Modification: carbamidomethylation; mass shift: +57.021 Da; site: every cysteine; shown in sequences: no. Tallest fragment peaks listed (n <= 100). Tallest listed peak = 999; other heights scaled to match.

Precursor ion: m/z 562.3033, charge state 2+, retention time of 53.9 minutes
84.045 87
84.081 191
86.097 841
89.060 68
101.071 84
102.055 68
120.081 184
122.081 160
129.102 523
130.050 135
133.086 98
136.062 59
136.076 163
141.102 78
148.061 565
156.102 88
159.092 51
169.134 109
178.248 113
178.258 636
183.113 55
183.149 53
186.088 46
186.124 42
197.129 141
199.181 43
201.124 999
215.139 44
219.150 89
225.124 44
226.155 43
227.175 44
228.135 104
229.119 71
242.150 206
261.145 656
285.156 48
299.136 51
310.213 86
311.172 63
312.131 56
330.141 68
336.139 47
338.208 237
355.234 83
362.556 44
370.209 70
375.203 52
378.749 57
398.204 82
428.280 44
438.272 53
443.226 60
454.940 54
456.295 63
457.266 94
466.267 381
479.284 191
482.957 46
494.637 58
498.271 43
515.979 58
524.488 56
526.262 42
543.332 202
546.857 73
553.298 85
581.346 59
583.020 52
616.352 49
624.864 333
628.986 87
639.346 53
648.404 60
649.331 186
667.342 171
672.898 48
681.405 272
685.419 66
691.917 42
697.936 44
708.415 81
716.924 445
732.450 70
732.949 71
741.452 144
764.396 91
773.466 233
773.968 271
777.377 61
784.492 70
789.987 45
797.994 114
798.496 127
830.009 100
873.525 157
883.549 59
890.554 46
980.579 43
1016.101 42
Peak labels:
148.061,y1 +E
261.145,y2 +L
457.266,y4 +PV
225.124,b2 +[-17.0265]-QL
338.208,b3 +L
466.267,b4 +Q
553.298,b5 +S
667.342,b6 +N
764.396,b7 +P
130.050,y1-H2O
649.331,b6-H2O
84.045,a1
197.129,a2
310.213,a3
438.272,a4
639.346,a6
299.136,internal SNP
311.172,internal NPV
312.131,internal QSN-H2O
330.141,internal QSN
355.234,internal LLQ
398.204,internal SNPV
443.226,internal LQSN
86.097,imm(L/I)
101.071,imm(Q)
102.055,imm(E)
Match: [-17.0265]-QLLQSNPVLE - very strong
Calculated monoisotopic mass: 1122.5921 Da; Precursor mass error: -0.0 ppm; Share of listed intensity explained: 34%; Backbone bonds with an ion: 8 of 9; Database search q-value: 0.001

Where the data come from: The sample is from Homo sapiens. The sample: material: cell lysate affinity pull-down; extract: anti-HA pull-down. The enzyme used for digestion was Glu-C. The spectra come from Orbitrap Fusion Lumos, and fragmentation was by HCD.